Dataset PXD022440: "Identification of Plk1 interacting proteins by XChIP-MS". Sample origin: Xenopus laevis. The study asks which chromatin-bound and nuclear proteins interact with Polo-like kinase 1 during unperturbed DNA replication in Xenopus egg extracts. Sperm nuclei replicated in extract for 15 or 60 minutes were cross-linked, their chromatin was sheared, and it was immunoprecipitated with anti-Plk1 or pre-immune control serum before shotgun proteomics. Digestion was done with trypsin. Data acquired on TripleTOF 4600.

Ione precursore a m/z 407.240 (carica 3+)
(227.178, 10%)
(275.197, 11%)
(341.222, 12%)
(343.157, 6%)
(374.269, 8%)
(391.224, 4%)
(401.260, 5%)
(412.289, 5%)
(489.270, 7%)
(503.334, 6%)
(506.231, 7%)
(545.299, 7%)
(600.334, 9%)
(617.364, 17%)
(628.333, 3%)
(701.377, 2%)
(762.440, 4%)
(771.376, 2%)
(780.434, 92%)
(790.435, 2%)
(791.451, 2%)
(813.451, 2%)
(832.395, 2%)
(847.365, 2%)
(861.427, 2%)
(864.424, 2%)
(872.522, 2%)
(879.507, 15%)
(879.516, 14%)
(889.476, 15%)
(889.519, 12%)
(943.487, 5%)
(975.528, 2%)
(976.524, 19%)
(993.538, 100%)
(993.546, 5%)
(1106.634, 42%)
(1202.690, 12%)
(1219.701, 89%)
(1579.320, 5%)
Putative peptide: LLNVYNEVKK (99%)
Theoretical neutral mass: 1218.6972 Da
Explained intensity: 59%
Cleavages seen: 6 of 9
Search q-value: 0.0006
Species: Xenopus laevis
Identified fragments:
227.178 → b2
341.222 → b3
503.334 → y4
506.231 → internal-VYNE
545.299 → y9-17(2+)
600.334 → y5-17
617.364 → y5
780.434 → y6
879.507 → y7
975.528 → y8-18
976.524 → y8-17
993.538 → y8
1106.634 → y9